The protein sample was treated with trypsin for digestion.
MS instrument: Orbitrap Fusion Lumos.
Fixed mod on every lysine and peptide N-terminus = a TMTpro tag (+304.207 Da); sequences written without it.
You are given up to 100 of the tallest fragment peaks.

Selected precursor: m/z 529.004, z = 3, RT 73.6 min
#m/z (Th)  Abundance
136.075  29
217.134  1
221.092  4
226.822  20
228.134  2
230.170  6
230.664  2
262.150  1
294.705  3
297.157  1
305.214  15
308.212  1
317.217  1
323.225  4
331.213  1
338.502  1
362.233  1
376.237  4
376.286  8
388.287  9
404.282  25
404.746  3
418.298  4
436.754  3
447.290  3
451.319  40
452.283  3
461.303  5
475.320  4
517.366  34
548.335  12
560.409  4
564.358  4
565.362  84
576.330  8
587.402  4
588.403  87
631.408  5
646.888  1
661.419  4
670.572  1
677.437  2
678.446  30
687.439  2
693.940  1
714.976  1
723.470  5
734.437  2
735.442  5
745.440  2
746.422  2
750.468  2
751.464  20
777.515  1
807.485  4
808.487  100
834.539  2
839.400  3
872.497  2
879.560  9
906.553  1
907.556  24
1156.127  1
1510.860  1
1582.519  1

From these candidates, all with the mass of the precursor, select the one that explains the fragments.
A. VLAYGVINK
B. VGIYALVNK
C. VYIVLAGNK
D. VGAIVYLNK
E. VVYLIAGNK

The answer is A.

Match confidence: confident, 99%
Peaks accounted for:
136.075 → imm Y
221.092 → internal YG
228.134 → internal IN
305.214 → intact tag
331.213 → y3-NH3²⁺
376.286 → a1
404.282 → b1
451.319 → y1
517.366 → b2
548.335 → y2-NH3
560.409 → a3
565.362 → y2
588.403 → b3
661.419 → y3-NH3
678.446 → y3
723.470 → a4
751.464 → b4
777.515 → y4
808.487 → b5
834.539 → y5
879.560 → a6
907.556 → b6